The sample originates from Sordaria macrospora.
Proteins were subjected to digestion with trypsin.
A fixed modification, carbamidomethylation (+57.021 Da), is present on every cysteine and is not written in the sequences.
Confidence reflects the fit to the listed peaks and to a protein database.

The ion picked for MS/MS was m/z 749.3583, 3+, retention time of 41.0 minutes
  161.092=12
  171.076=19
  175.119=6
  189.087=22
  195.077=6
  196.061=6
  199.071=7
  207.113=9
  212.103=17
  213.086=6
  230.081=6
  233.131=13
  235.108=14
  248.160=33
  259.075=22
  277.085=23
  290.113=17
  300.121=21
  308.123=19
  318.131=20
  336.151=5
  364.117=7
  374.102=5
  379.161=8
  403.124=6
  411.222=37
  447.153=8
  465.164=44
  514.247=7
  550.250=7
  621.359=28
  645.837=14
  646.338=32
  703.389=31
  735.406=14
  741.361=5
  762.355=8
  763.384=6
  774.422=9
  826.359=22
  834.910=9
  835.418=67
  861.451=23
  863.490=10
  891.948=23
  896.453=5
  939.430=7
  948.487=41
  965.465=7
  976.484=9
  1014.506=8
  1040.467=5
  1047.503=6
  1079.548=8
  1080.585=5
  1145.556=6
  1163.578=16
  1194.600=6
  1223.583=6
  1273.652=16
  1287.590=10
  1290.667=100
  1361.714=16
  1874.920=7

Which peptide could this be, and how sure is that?
1. TSEM(ox)IGSYAPNTDKNPIYTK - 99%

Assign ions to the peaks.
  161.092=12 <a2>
  171.076=19 <b2-H2O>
  175.119=6 <unassigned>
  189.087=22 <b2>
  195.077=6 <unassigned>
  196.061=6 <unassigned>
  199.071=7 <unassigned>
  207.113=9 <internal YA-CO>
  212.103=17 <internal PN>
  213.086=6 <unassigned>
  230.081=6 <unassigned>
  233.131=13 <unassigned>
  235.108=14 <internal YA>
  248.160=33 <y2>
  259.075=22 <internal EM(ox)-H2O>
  277.085=23 <internal EM(ox)>
  290.113=17 <internal GSY-H2O>
  300.121=21 <b3-H2O>
  308.123=19 <internal GSY>
  318.131=20 <b3>
  336.151=5 <unassigned>
  364.117=7 <internal SEM(ox)>
  374.102=5 <unassigned>
  379.161=8 <internal GSYA>
  403.124=6 <unassigned>
  411.222=37 <y3>
  447.153=8 <b4-H2O>
  465.164=44 <b4>
  514.247=7 <b5-CH4SO>
  550.250=7 <unassigned>
  621.359=28 <y5>
  645.837=14 <y11^2>
  646.338=32 <unassigned>
  703.389=31 <unassigned>
  735.406=14 <y6>
  741.361=5 <unassigned>
  762.355=8 <unassigned>
  763.384=6 <unassigned>
  774.422=9 <unassigned>
  826.359=22 <unassigned>
  834.910=9 <y15^2>
  835.418=67 <unassigned>
  861.451=23 <unassigned>
  863.490=10 <y7>
  891.948=23 <unassigned>
  896.453=5 <unassigned>
  939.430=7 <unassigned>
  948.487=41 <unassigned>
  965.465=7 <unassigned>
  976.484=9 <unassigned>
  1014.506=8 <unassigned>
  1040.467=5 <unassigned>
  1047.503=6 <unassigned>
  1079.548=8 <unassigned>
  1080.585=5 <unassigned>
  1145.556=6 <unassigned>
  1163.578=16 <unassigned>
  1194.600=6 <unassigned>
  1223.583=6 <unassigned>
  1273.652=16 <y11-NH3>
  1287.590=10 <unassigned>
  1290.667=100 <y11>
  1361.714=16 <y12>
  1874.920=7 <unassigned>

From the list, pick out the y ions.
y2, y3, y5, y6, y7, y11, y12 and y15.

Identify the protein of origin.
Rho GDP-dissociation inhibitor (SMACR_04679, A0A8S8ZS16), residues 138 to 157.